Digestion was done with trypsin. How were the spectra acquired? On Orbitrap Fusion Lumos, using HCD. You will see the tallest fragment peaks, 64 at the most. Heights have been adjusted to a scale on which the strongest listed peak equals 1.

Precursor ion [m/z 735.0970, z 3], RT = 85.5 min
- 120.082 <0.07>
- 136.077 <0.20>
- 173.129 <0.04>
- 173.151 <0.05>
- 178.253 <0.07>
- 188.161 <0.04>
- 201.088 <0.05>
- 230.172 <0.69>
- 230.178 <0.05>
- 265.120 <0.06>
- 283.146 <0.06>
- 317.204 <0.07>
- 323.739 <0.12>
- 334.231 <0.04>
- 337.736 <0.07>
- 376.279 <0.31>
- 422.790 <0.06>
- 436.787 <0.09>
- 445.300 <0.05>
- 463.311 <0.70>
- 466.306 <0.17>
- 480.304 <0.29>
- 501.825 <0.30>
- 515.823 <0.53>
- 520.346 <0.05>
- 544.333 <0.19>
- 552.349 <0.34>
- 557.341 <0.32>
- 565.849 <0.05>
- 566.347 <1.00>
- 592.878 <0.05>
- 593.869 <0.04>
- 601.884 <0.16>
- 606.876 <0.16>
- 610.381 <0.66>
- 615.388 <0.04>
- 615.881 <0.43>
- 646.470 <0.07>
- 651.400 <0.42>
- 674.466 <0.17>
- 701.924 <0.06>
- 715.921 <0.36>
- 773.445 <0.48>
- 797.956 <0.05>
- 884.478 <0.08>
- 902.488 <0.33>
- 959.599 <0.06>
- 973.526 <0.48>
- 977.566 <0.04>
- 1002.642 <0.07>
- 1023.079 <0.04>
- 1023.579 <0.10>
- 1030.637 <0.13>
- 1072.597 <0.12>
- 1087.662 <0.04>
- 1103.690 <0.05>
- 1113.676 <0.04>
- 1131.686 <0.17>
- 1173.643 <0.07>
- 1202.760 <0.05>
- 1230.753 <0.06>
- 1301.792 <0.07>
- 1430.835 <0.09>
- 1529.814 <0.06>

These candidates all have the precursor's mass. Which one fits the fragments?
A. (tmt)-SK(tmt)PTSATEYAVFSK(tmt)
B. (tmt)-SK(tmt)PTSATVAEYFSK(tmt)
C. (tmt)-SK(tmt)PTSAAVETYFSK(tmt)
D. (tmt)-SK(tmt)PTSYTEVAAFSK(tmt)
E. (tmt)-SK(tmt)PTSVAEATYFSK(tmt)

B fits best. A count of matched b and y ions gives 16 for A, 25 for B, 16 for C, 10 for D and 13 for E.

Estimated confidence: 0.99
Annotated peaks: F immonium = 120.08, Y immonium = 136.08, internal AE = 201.09, intact tag = 230.17, b1 = 317.20, b2++ = 337.74, y1 = 376.28, b4++ = 436.79, y2-H2O = 445.30, y2 = 463.31, b5++ = 480.30, b6++ = 515.82, b7-H2O++ = 557.34, b7++ = 566.35, b8-H2O++ = 606.88, y3 = 610.38, b8++ = 615.88, a2 = 646.47, b9++ = 651.40, b2 = 674.47, b10++ = 715.92, y4 = 773.45, y5-H2O = 884.48, y5 = 902.49, b5 = 959.60, y6 = 973.53, a6 = 1002.64, b6 = 1030.64, y7 = 1072.60, a7 = 1103.69, b7-H2O = 1113.68, b7 = 1131.69, y8 = 1173.64, a8 = 1202.76, b8 = 1230.75, b9 = 1301.79, b10 = 1430.84, y12 = 1529.81